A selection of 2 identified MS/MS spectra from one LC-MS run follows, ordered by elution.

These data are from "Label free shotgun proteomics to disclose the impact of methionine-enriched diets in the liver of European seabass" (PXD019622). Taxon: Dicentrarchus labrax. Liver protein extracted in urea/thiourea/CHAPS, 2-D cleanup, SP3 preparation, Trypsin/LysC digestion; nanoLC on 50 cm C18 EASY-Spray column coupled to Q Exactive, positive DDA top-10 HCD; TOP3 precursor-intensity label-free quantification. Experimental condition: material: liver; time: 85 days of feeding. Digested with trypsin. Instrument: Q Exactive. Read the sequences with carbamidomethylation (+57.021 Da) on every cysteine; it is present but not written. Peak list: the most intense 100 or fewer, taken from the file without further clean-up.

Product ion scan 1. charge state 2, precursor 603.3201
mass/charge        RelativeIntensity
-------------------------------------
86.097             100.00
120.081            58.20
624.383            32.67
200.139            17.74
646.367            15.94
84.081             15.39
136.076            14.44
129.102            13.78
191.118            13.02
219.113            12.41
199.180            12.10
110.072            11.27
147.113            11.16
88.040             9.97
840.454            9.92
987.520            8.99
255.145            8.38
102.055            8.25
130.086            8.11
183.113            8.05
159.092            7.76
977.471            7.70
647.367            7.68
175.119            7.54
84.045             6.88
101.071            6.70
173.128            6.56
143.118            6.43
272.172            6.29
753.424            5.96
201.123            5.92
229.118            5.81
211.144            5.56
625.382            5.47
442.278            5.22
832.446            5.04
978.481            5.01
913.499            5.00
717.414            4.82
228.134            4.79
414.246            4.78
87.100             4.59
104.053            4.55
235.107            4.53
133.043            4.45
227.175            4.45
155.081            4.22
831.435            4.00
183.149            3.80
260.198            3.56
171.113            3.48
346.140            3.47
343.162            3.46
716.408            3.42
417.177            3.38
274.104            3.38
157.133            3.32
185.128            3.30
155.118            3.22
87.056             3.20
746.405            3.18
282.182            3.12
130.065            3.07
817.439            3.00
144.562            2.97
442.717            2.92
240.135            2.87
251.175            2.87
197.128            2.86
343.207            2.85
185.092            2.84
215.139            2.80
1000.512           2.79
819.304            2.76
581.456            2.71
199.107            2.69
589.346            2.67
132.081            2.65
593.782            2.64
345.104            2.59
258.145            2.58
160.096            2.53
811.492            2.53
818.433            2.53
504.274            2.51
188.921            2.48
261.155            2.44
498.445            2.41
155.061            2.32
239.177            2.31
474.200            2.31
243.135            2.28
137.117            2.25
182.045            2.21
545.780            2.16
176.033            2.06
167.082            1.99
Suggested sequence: FAFSEPIAAPR [0.99]
Assigned peaks: 84.045 -> imm(E-H2O) | 86.097 -> imm(L/I) | 87.100 -> imm(L/I) 13C | 102.055 -> imm(E) | 120.081 -> imm(F) | 157.133 -> int IA-CO | 175.119 -> y1 | 183.149 -> int PI-CO | 185.128 -> int IA | 191.118 -> a2 | 211.144 -> int PI | 219.113 -> b2 | 235.107 -> int FS | 240.135 -> int AAP | 255.145 -> y2-NH3 | 272.172 -> y2 | 282.182 -> int PIA | 343.207 -> y3 | 414.246 -> y4 | 624.383 -> y6 | 625.382 -> y6 13C | 753.424 -> y7 | 840.454 -> y8 | 987.520 -> y9

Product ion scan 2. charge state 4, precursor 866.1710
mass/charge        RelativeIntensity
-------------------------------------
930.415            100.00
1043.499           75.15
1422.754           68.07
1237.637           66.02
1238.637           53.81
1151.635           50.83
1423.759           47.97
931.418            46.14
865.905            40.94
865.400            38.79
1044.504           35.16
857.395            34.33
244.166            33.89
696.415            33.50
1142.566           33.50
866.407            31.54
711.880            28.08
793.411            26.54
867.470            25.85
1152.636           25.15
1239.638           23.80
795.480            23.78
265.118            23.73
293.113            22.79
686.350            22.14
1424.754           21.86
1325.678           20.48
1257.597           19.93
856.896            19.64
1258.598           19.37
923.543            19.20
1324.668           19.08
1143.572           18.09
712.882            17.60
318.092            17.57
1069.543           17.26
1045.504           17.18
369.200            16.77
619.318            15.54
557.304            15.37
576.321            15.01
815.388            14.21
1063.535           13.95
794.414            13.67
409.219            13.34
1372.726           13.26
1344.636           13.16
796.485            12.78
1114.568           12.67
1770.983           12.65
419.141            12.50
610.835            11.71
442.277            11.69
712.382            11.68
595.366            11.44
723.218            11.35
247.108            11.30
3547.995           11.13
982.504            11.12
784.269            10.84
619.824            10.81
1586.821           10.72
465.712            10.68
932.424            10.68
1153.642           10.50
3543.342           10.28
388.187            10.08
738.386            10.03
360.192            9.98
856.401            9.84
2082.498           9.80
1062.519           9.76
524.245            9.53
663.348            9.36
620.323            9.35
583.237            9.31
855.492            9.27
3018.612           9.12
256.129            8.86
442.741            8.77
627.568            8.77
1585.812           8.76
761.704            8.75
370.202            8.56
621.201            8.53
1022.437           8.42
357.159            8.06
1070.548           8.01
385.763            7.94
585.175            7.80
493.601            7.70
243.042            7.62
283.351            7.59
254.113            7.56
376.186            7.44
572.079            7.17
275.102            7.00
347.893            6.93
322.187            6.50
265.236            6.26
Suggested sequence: RATLDEEDLVDSTSDDIYPSSPMQVTLLHGR isolated at M+1 [0.99]
Protein: Endothelin-converting enzyme 1 (ECE1, E6ZEV2)
Position in protein: 6-36
Assigned peaks: 318.092 -> int SDD | 357.159 -> int PMQ | 369.200 -> y3 | 370.202 -> y3 13C | 419.141 -> int TSDD | 442.277 -> b4 | 465.712 -> b8^2 | 557.304 -> b5 | 576.321 -> y10^2 | 595.366 -> y5 | 610.835 -> y11-H2O^2 | 663.348 -> y12^2 | 686.350 -> b6 | 696.415 -> y6 | 711.880 -> y13^2 | 712.382 -> y13^2 13C | 712.882 -> y13^2 13C2 | 793.411 -> y14^2 | 795.480 -> y7 | 796.485 -> y7 13C | 815.388 -> b7 | 923.543 -> y8 | 930.415 -> b8 | 931.418 -> b8 13C | 932.424 -> b8 13C2 | 1043.499 -> b9 | 1044.504 -> b9 13C | 1045.504 -> b9 13C2 | 1114.568 -> a10 | 1142.566 -> b10 | 1143.572 -> b10 13C | 1151.635 -> y10 | 1152.636 -> y10 13C | 1153.642 -> y10 13C2 | 1257.597 -> b11 | 1258.598 -> b11 13C | 1344.636 -> b12 | 1422.754 -> y13 | 1423.759 -> y13 13C | 1424.754 -> y13 13C2 | 1585.812 -> y14 | 1586.821 -> y14 13C